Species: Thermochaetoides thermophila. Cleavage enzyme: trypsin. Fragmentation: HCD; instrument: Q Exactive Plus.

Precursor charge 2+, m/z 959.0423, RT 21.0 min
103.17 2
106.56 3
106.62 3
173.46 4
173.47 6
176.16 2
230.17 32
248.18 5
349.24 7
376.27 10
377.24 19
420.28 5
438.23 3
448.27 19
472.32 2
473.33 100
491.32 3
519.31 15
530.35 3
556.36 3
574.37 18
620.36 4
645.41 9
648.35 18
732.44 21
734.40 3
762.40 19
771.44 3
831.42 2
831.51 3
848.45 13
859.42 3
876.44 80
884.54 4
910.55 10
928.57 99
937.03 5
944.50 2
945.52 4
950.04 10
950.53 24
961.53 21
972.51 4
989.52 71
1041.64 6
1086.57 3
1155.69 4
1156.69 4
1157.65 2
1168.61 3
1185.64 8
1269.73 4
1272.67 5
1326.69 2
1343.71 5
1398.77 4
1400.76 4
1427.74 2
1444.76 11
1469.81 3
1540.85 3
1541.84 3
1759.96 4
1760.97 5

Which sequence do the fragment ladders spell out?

Precursor record: m/z 959.0423 | charge 2+ | neutral mass 1916.070 Da.

Reading the y ions from the C-terminus, with water plus a proton (19.018) as the start:
y1 376.27: +357.25 = K(+229.16)
y2 473.33: +97.06 = P
y3 574.37: +101.04 = T
y4 645.41: +71.04 = A
y5 732.44: +87.03 = S
y6 831.51: +99.07 = V
y7 928.57: +97.06 = P
y8 1041.64: +113.07 = L/I
y9 1155.69: +114.05 = N
y10 1269.73: +114.04 = N
y11 1398.77: +129.04 = E
y12 1469.81: +71.04 = A
y13 1540.85: +71.04 = A
Delta mass, final y ion to intact peptide (MH+): 376.23 = F with the terminal +229.16

Beginning at a proton (1.007), read the b ions from the N-terminus:
b1 377.24: +376.23 = F with the terminal +229.16
b2 448.27: +71.03 = A
b3 519.31: +71.04 = A
b4 648.35: +129.04 = E
b5 762.40: +114.05 = N
b6 876.44: +114.04 = N
b7 989.52: +113.08 = L/I
b8 1086.57: +97.05 = P
b9 1185.64: +99.07 = V
b10 1272.67: +87.03 = S
b11 1343.71: +71.04 = A
b12 1444.76: +101.05 = T
Remaining mass between the last b ion and MH+ - H2O: 454.31 = possibly K(+229.16) + P

[TMT6plex]-FAAENNIPVSATPK[TMT6plex], calculated mass 1916.077 Da, is the peptide that was matched. Telling L from I takes more than these masses.

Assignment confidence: 99%
Peak labels:
- y1, 376.27
- y2, 473.33
- y3, 574.37
- y4, 645.41
- y5, 732.44
- y6, 831.51
- y7, 928.57
- y8, 1041.64
- y9, 1155.69
- y10, 1269.73
- y11, 1398.77
- y12, 1469.81
- y13, 1540.85
- b1, 377.24
- b2, 448.27
- b3, 519.31
- b4, 648.35
- b5, 762.40
- b6, 876.44
- b7, 989.52
- b8, 1086.57
- b9, 1185.64
- b10, 1272.67
- b11, 1343.71
- b12, 1444.76
- y3-H2O, 556.36
- y7-H2O, 910.55
- b6-NH3, 859.42
- b9-NH3, 1168.61
- b11-NH3, 1326.69
- b12-NH3, 1427.74
- a1, 349.24
- a2, 420.28
- a3, 491.32
- a4, 620.36
- a5, 734.40
- a6, 848.45
- a7, 961.53
- a9, 1157.65
- prec-H2O²⁺, 950.04
- prec-NH3²⁺, 950.53
- tag ion, 230.17
- y9 isotope, 1156.69
- y13 isotope, 1541.84